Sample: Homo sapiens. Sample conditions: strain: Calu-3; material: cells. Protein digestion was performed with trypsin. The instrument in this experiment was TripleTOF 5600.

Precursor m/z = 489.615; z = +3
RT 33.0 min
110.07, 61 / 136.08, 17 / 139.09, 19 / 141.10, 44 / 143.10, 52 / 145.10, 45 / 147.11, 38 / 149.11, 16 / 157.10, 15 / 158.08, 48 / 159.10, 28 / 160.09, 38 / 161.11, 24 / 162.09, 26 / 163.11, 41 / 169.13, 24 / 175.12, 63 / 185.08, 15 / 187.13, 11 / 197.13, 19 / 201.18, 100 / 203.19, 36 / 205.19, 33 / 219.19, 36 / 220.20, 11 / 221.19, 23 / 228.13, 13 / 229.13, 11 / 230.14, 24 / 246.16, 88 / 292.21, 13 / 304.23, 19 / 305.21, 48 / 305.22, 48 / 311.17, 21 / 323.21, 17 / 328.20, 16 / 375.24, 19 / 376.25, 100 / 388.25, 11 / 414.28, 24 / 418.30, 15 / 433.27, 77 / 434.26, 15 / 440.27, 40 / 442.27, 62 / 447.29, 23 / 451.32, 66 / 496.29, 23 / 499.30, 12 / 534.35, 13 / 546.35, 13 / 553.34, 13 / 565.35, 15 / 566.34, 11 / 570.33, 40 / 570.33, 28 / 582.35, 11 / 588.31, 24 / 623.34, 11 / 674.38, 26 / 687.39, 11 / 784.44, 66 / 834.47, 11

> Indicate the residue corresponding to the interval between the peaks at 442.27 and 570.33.
The gap comes to 128.06. The residue that fits is glutamine (Q), residue mass 128.06.

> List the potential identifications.
  [iTRAQ8plex]-HQLPVNIDAR (prob. 0.99)

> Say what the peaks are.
[(246.16, "y2"), (784.44, "y7"), (175.12, "y1"), (442.27, "b1"), (110.07, "imm(H)"), (305.22, "cleaved tag"), (440.27, "b5++"), (570.33, "b2"), (414.28, "a1"), (588.31, "y5"), (229.13, "y2-NH3"), (687.39, "y6")]

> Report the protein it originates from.
Ankyrin repeat domain-containing protein SOWAHC (SOWAHC, Q53LP3), residues 328 to 337.

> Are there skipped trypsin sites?
None were missed.